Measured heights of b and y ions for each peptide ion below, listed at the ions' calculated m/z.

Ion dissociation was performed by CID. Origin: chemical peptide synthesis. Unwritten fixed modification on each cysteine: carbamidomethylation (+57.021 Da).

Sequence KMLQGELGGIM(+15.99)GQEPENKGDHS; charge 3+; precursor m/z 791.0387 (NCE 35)
'243.109','7' y2
'260.143','2' b2
'329.151','4' y6^2+
'373.227','5' b3
'415.157','9' y4
'429.231','2' b8^2+
'442.199','28' y8^2+
'501.285','5' b4
'506.720','4' y9^2+
'514.284','4' b10^2+
'543.252','9' y5
'558.307','5' b5
'570.749','5' y10^2+
'587.802','12' b11^2+
'599.260','16' y11^2+
'616.312','7' b12^2+
'657.295','16' y6
'672.778','16' y12^2+
'680.342','11' b13^2+
'687.349','18' b6
'729.320','19' y13^2+
'744.863','28' b14^2+
'757.831','18' y14^2+
'800.433','12' b7
'842.883','19' y16^2+
'857.455','9' b8
'883.390','100' y8
'907.405','7' y17^2+
'914.476','14' b9
'935.915','42' y18^2+
'978.979','4' b18^2+
'999.945','12' y19^2+
'1007.490','7' b19^2+
'1012.433','21' y9
'1027.560','37' b10
'1056.487','54' y20^2+
'1065.004','44' b20^2+
'1122.007','63' y21^2+
'1140.492','2' y10
'1174.596','12' b11
'1197.513','14' y11
'1231.617','4' b12
'1344.548','4' y12
'1359.676','5' b13
'1488.719','16' b14

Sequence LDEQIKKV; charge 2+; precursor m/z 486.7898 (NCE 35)
'229.118','35' b2
'246.181','33' y2
'308.213','1' y5^2+
'358.161','10' b3
'364.203','91' b6^2+
'372.734','100' y6^2+
'374.276','22' y3
'428.250','28' b7^2+
'430.248','47' y7^2+
'599.304','32' b5
'615.419','14' y5
'727.398','11' b6
'744.461','28' y6
'855.493','10' b7
'859.488','13' y7

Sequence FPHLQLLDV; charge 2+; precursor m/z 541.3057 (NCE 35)
'233.113','35' y2
'346.197','5' y3
'382.187','2' b3
'425.253','9' b7^2+
'459.281','9' y4
'482.766','100' b8^2+
'495.271','4' b4
'587.340','2' y5
'623.330','12' b5
'700.424','1' y6
'736.414','16' b6
'849.498','69' b7
'964.525','22' b8

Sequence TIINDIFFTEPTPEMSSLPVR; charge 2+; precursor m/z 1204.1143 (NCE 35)
'371.240','5' y3
'484.324','1' y4
'557.293','2' b5
'571.356','3' y5
'658.388','6' y6
'670.377','4' b6
'671.837','2' y12^2+
'789.429','7' y7
'817.445','6' b7
'918.471','1' y8
'964.514','6' b8
'1015.524','24' y9
'1040.506','3' y18^2+
'1065.562','7' b9
'1097.048','3' y19^2+
'1116.572','3' y10
'1194.604','2' b10
'1213.625','100' y11
'1342.667','33' y12
'1392.705','7' b12
'1443.715','28' y13
'1590.783','26' y14
'1618.800','2' b14
'1737.852','24' y15
'1749.840','3' b15
'1836.872','2' b16
'1850.936','2' y16
'1923.904','2' b17
'1965.963','1' y17

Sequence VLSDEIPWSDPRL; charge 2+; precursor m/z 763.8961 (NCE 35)
'385.256','26' y3
'415.219','2' b4
'492.269','3' y8^2+
'500.283','3' y4
'544.261','9' b5
'587.315','4' y5
'657.345','36' b6
'698.349','2' b12^2+
'714.362','2' y12^2+
'754.398','6' b7
'773.394','2' y6
'870.447','100' y7
'940.477','3' b8
'983.531','7' y8
'1027.510','4' b9
'1112.573','2' y9
'1142.536','16' b10
'1227.600','1' y10
'1314.632','5' y11

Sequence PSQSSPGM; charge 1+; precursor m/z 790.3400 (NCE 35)
'304.133','20' y3
'313.151','11' b3
'391.165','17' y4
'400.183','13' b4
'478.197','1' y5
'487.215','100' b5
'584.267','4' b6
'606.255','9' y6
'641.289','9' b7

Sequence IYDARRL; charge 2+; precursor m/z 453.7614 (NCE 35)
'258.174','24' y4^2+
'277.155','2' b2
'315.688','4' y5^2+
'388.214','5' b6^2+
'392.182','2' b3
'397.219','100' y6^2+
'444.304','4' y3
'619.320','1' b5

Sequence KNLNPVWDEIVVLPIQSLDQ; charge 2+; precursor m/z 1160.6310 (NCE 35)
'470.272','2' b4
'590.278','9' y5
'605.317','1' b10^2+
'654.851','12' b11^2+
'666.393','4' b6
'703.362','2' y6
'800.415','82' y7
'852.473','5' b7
'865.996','2' b15^2+
'913.499','76' y8
'930.025','2' b16^2+
'967.500','5' b8
'973.541','4' b17^2+
'1012.567','22' y9
'1030.083','6' b18^2+
'1087.596','14' b19^2+
'1096.542','9' b9
'1111.636','16' y10
'1209.626','22' b10
'1224.720','3' y11
'1308.695','31' b11
'1353.762','1' y12
'1407.763','82' b12
'1468.789','3' y13
'1520.847','100' b13
'1617.900','2' b14
'1654.869','3' y14
'1730.984','9' b15
'1850.990','3' y16
'1859.043','3' b16

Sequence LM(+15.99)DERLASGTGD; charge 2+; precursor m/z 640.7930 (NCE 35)
'191.066','2' y2
'261.127','6' b2
'292.114','8' y3
'349.135','10' y4
'376.154','7' b3
'423.213','2' b7^2+
'436.167','35' y5
'453.220','2' y9^2+
'466.729','5' b8^2+
'495.240','8' b9^2+
'505.196','10' b4
'507.205','15' y6
'510.733','6' y10^2+
'545.763','37' b10^2+
'574.274','17' b11^2+
'584.251','7' y11^2+
'620.289','7' y7
'661.297','10' b5
'774.381','25' b6
'776.390','9' y8
'845.419','100' b7
'905.432','14' y9
'932.451','49' b8
'989.472','21' b9
'1020.459','36' y10
'1090.520','6' b10
'1167.495','1' y11

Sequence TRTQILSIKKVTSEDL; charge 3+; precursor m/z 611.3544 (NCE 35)
'247.129','15' y2
'300.677','8' b5^2+
'357.219','12' b6^2+
'400.735','4' b7^2+
'457.277','4' b8^2+
'460.258','8' y8^2+
'463.203','8' y4
'487.262','27' b4
'516.800','8' y9^2+
'560.316','15' y10^2+
'564.251','8' y5
'585.372','15' b10^2+
'600.346','46' b5
'634.906','35' b11^2+
'663.320','8' y6
'673.401','8' y12^2+
'685.430','46' b12^2+
'713.430','31' b6
'728.946','15' b13^2+
'787.954','8' y14^2+
'791.415','23' y7
'793.467','100' b14^2+
'800.462','27' b7
'850.981','62' b15^2+
'913.547','31' b8
'919.509','19' y8
'1032.594','4' y9
'1041.641','8' b9
'1119.626','12' y10

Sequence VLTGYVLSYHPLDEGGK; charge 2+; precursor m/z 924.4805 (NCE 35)
'261.156','1' y3
'371.229','1' b4
'390.198','15' y4
'505.225','8' y5
'534.292','13' b5
'608.304','3' y11^2+
'615.830','14' b11^2+
'618.309','6' y6
'633.361','14' b6
'657.838','6' y12^2+
'715.362','93' y7
'729.885','3' b13^2+
'739.370','6' y13^2+
'746.445','9' b7
'767.880','19' y14^2+
'794.406','2' b14^2+
'818.404','41' y15^2+
'833.477','5' b8
'851.428','6' b16^2+
'852.421','60' y8
'874.946','10' y16^2+
'996.540','7' b9
'1015.484','44' y9
'1102.516','100' y10
'1133.599','52' b10
'1215.600','86' y11
'1230.652','2' b11
'1314.669','35' y12
'1343.736','8' b12
'1458.763','22' b13
'1477.732','6' y13
'1534.754','5' y14
'1587.805','10' b14
'1635.801','5' y15
'1644.827','1' b15
'1701.848','3' b16